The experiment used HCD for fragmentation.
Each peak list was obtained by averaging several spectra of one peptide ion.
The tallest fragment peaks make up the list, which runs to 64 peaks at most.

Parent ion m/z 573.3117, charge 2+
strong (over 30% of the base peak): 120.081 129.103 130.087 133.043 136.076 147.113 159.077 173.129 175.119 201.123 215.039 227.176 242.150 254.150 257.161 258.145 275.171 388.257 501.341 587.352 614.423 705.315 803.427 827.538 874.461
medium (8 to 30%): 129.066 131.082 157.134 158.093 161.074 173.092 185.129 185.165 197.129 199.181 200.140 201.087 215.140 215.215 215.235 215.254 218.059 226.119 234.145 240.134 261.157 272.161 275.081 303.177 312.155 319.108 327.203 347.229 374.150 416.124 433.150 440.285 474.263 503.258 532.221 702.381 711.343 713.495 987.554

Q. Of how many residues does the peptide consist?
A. Peptide length = 11 residues.

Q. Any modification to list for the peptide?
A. Yes, the peptide has deamidation on Q8.

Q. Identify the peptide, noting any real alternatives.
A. ASLATDIQ(+0.98)GLR
Posterior probability: 99%

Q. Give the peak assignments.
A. y1 (175.119), y5 (587.352), y6 (702.381), y7 (803.427), y8 (874.461), y9 (987.554), b2 (159.077), b3 (272.161), y1-NH3 (158.093), b3-H2O (254.150), a2 (131.082)